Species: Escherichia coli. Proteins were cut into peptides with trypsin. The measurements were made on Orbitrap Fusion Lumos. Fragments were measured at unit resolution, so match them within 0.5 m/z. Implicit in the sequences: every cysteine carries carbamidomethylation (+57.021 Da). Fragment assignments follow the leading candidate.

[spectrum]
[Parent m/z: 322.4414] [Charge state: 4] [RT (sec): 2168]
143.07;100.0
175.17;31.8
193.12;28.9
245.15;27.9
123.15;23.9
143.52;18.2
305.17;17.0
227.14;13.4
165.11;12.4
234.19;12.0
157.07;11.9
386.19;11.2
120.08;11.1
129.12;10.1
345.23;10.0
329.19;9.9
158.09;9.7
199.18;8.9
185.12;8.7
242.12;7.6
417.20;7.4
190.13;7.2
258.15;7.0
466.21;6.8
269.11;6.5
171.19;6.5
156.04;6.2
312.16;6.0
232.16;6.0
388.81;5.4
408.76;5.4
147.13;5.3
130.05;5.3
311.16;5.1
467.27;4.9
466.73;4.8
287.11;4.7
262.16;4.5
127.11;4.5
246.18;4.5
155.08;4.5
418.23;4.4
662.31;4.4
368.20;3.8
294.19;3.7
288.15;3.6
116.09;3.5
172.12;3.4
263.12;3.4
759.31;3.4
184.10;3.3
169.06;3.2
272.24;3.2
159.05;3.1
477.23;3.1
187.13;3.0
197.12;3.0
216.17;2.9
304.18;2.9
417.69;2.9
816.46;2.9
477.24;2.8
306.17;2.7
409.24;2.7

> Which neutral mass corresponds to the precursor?
With 1.00728 as the proton mass, (m/z − 1.00728) × 4 = 1285.736 Da.

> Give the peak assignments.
{"157.07": "y1-H2O or a2", "165.11": "y3^2", "175.17": "y1", "185.12": "b2", "227.14": "y6^3", "232.16": "y2", "242.12": "b3", "305.17": "b7^2", "329.19": "y3", "388.81": "y7^2", "417.20": "y8^2", "466.21": "y4", "466.73": "y9^2"}

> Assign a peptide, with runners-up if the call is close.
1) LAGLVGPGRHPGR (0.99)

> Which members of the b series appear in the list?
b2, b3 and b7.

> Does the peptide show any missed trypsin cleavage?
1 found, after R9.

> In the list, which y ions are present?
y1, y2, y3, y4, y6, y7, y8 and y9.